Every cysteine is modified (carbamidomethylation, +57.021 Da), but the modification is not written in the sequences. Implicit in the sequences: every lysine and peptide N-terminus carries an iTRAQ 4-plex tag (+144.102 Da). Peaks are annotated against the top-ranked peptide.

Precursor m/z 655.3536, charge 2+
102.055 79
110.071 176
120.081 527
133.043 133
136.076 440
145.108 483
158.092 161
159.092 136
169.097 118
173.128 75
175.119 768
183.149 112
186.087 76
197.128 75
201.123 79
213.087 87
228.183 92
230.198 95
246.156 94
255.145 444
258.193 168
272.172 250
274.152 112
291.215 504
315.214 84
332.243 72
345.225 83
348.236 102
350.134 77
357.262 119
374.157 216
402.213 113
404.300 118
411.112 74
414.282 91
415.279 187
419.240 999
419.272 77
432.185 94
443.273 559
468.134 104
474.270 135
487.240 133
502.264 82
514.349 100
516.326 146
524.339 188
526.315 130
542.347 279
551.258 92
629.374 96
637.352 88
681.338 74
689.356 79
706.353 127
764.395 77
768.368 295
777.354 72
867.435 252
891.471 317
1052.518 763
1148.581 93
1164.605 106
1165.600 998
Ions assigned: 175.119: y1, 272.172: y2, 419.240: y3, 681.338: y5, 768.368: y6, 867.435: y7, 1052.518: y9, 258.193: b1, 315.214: b2, 443.273: b3, 542.347: b4, 629.374: b5, 891.471: b7, 158.092: y1-NH3, 255.145: y2-NH3, 402.213: y3-NH3, 230.198: a1, 415.279: a3, 514.349: a4, 186.087: GQ internal, 350.134: SFD internal, 120.081: immonium F, 145.108: cleaved tag
Match: LGQVSFDFPR - high
Modified residues: only the fixed ones | Precursor mass error: -1.7 ppm | Matched intensity: 54% | Backbone bonds with an ion: 8 of 9 | From protein: Mitochondrial inner membrane m-AAA protease component AFG3L1 (Afg3l1, Q920A7) | Observed mass: 1308.693 Da

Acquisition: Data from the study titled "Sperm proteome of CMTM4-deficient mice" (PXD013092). The specimen is from Mus musculus. Sample conditions: material: sperm; itraq mix: Cmtm4 knockout and wild type. The proteins were cleaved with trypsin. The peptides were measured on Q Exactive.